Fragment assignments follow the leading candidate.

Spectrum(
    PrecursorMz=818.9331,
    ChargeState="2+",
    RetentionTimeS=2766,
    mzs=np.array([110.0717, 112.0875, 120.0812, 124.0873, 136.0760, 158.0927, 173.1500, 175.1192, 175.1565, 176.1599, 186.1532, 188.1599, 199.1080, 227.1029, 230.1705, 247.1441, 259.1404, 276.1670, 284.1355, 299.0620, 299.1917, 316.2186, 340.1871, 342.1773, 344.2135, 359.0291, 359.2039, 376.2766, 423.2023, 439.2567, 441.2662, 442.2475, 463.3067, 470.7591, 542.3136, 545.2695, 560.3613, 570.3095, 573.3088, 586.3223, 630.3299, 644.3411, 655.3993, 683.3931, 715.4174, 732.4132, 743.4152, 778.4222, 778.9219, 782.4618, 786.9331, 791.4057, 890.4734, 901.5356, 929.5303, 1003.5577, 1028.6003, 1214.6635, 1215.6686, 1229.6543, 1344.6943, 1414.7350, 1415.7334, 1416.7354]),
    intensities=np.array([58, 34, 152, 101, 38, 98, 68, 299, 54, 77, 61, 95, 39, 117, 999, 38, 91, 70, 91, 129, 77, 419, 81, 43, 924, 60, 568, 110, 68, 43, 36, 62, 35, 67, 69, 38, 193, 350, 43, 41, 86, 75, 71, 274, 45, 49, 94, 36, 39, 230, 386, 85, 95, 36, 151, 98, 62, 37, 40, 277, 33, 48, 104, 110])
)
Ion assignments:
175.1192: y1
276.1670: y2
423.2023: y3
344.2135: b1
441.2662: b2
570.3095: b3
683.3931: b4
782.4618: b5
929.5303: b6
1028.6003: b7
1214.6635: b9
158.0927: y1-NH3
259.1404: y2-NH3
359.2039: y3-CH4SO
545.2695: y5-CH4SO
644.3411: y6-CH4SO
791.4057: y7-CH4SO
890.4734: y8-CH4SO
1003.5577: y9-CH4SO
1229.6543: y11-CH4SO
316.2186: a1
542.3136: a3
655.3993: a4
901.5356: a6
786.9331: precursor-CH4SO++
340.1871: int PEI
439.2567: int PEIV
586.3223: int PEIVF
112.0875: Imm-R-NH3
120.0812: Imm-F
230.1705: whole tag
1215.6686: b9 13C
ID: (+229.16)-NPEIVFVADM(+15.99)TR
Estimated confidence: 99%
Modifications: a TMT 6/10/11-plex tag on the N-terminus and oxidation on M10 | Chemical formula: C69[13C]4H118N17[15N]O22S | Precursor mass error: +1.4 ppm | Bond coverage: 10 of 11 | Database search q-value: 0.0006 | Organism: Mus musculus | Neutral mass: 1635.852 Da

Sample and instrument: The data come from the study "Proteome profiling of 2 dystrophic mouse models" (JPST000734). Taxon: Mus musculus. Recorded for this sample: strain: C57BL/6 background; material: tibialis anterior muscle; health: mixed: healthy and Duchenne muscular dystrophy models; time: 80 weeks of age; multiplexed genotypes: wild type, mdx, mdx52 (3 mice each); fraction: IEF fraction 32. Protease used: trypsin. Mass spectrometer Q Exactive, fragmentation HCD.